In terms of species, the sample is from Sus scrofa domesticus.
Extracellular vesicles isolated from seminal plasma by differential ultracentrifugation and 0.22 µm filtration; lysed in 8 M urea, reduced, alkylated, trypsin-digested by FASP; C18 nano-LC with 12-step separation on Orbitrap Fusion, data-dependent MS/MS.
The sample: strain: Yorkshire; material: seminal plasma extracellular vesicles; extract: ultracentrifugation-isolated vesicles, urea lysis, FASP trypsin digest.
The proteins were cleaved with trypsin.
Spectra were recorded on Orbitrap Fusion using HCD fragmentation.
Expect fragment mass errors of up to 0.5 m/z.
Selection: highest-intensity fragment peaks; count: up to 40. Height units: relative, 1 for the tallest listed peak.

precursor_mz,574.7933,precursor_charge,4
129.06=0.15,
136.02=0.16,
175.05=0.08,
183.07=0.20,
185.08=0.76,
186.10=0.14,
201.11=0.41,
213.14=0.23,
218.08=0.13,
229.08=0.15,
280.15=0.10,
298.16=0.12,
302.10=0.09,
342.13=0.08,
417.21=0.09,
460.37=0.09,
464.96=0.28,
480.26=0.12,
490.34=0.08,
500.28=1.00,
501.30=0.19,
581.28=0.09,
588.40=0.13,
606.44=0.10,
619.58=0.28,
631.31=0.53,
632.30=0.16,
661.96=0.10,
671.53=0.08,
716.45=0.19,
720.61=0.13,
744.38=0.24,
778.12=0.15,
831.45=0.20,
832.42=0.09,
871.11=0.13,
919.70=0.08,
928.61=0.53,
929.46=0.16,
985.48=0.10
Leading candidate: LVEVN[Deamidated]GEN[Deamidated]VEKETHQQVVSR - very likely
Mods: deamidation on N5 and deamidation on N8
Theoretical neutral mass: 2295.1343 Da
Explained intensity: 37%
Neutral mass: 2295.144 Da
Order taken from the database: L1-V2, G6-E7, V9-E10, K11-H14, V17-S19
Fragment ions: y1 175.05; a2 185.08; b2 213.14; b3 342.13; y4 460.37; y15^3 581.28; y5 588.40; y10^2 606.44; y16^3 619.58; y6 716.45; y12^2 720.61; y13^2 778.12; y15^2 871.11; y16^2 928.61